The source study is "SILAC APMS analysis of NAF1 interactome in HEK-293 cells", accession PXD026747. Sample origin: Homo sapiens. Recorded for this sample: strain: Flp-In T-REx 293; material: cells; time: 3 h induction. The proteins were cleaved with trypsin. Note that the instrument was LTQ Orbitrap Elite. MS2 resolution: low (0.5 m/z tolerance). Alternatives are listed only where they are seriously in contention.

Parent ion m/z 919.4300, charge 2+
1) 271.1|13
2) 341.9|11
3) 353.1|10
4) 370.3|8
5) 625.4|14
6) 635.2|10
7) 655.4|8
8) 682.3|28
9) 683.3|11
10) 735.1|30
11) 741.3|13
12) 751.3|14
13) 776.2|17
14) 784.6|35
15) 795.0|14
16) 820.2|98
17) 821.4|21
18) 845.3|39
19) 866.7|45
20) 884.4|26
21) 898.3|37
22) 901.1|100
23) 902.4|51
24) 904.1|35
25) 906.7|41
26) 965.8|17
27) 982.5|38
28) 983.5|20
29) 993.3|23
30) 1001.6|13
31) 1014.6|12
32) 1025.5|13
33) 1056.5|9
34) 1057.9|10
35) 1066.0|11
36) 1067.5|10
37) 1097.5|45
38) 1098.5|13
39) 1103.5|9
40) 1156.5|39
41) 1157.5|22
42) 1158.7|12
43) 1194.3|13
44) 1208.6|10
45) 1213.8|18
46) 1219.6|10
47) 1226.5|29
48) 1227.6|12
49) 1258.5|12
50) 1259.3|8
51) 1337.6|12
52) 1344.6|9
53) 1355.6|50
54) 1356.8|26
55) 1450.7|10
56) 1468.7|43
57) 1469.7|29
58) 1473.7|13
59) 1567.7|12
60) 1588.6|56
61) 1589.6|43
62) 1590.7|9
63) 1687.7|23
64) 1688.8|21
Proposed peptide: AQAVLEEDHYGMEDVK[+4.0251] (firm)
Modified residues: a SILAC label on K16
Molecular formula: C78H116[2H]4N20O29S
Calculated monoisotopic mass: 1836.8502 Da
Precursor mass error: -2.6 ppm
Share of listed intensity explained: 62%
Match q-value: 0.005
Measured neutral mass: 1836.845 Da
Explained peaks:
625.4: y5
682.3: y6 +G
845.3: y7 +Y
982.5: y8 +H
1097.5: y9 +D
1226.5: y10 +E
1355.6: y11 +E
1468.7: y12 +L
735.1: y12++
1567.7: y13 +V
784.6: y13++
820.2: y14++ +A
884.4: y15++ +Q
271.1: b3 +AQA
370.3: b4 +V
741.3: b7 +LEE
993.3: b9 +DH
1156.5: b10 +Y
1344.6: b12 +GM
1473.7: b13 +E
1588.6: b14 +D
795.0: b14++
1687.7: b15 +V
1208.6: y10-H2O
1337.6: y11-H2O
1450.7: y12-H2O
353.1: b4-NH3
683.3: y6 M+1
983.5: y8 M+1
1098.5: y9 M+1
1157.5: b10 M+1
1227.6: y10 M+1
1356.8: y11 M+1
1469.7: y12 M+1
1589.6: b14 M+1
1688.8: b15 M+1